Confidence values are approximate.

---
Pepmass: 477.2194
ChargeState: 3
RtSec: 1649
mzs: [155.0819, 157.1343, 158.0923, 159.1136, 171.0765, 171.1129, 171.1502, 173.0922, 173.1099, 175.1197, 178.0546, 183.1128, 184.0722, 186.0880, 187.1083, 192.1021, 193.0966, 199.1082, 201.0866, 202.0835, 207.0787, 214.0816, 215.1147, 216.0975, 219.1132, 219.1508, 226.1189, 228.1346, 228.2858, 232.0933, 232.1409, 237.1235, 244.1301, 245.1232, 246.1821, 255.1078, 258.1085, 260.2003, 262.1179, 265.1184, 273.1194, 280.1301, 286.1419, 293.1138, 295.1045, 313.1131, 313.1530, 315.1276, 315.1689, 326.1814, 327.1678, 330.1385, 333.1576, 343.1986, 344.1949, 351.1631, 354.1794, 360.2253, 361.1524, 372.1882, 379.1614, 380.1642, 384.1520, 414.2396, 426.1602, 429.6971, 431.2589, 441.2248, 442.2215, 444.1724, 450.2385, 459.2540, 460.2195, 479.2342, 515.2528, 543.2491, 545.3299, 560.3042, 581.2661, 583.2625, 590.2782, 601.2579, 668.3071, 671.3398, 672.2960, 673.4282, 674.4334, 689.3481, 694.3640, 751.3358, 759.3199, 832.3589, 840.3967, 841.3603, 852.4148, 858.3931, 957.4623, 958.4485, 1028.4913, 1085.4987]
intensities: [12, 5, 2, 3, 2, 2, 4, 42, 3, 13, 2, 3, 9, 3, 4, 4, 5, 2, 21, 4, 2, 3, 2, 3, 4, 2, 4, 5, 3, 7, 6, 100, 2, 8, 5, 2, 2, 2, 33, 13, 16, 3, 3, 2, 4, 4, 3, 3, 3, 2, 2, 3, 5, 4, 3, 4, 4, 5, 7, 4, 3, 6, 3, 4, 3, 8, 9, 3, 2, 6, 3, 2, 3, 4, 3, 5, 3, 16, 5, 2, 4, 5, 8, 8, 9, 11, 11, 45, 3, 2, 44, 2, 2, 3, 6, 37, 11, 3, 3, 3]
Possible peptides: {"AEGSGAVVSAC[+57.0215]HER": 0.99}
Modified residues: carbamidomethylation on C11
Precursor mass error: -3.6 ppm
Share of listed intensity explained: 35%
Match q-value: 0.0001
Measured neutral mass: 1428.636 Da
Order not shown by the fragments: A1-E2, H12-E13
Fragment ions: 175.12 is y1, 441.22 is y3, 601.26 is y4, 672.30 is y5, 759.32 is y6, 380.16 is y6^2, 858.39 is y7, 429.70 is y7^2, 957.46 is y8, 479.23 is y8^2, 1028.49 is y9, 1085.50 is y10, 201.09 is b2, 258.11 is b3, 671.34 is b8, 158.09 is y1-NH3, 841.36 is y7-NH3, 384.15 is b5-H2O, 173.09 is a2, 184.07 is GSG-H2O internal, 202.08 is GSG internal, 216.10 is SGA internal, 228.13 is GAV internal, 273.12 is GSGA internal, 315.17 is SGAV internal
Looks chimeric with: TYEEANVK, charge 2, m/z 477.23; its peaks: 246.18 is y2, 265.12 is b2, 360.23 is y3, 560.30 is y5, 689.35 is y6, 852.41 is y7

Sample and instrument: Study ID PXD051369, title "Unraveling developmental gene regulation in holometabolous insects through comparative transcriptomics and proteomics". The sample material stems from Bombyx mori. Sample conditions: material: whole animal; time: egg, freshly laid (white); stage: egg. Proteolysis: trypsin. Fragment spectra were generated by HCD and measured on Orbitrap Exploris 480.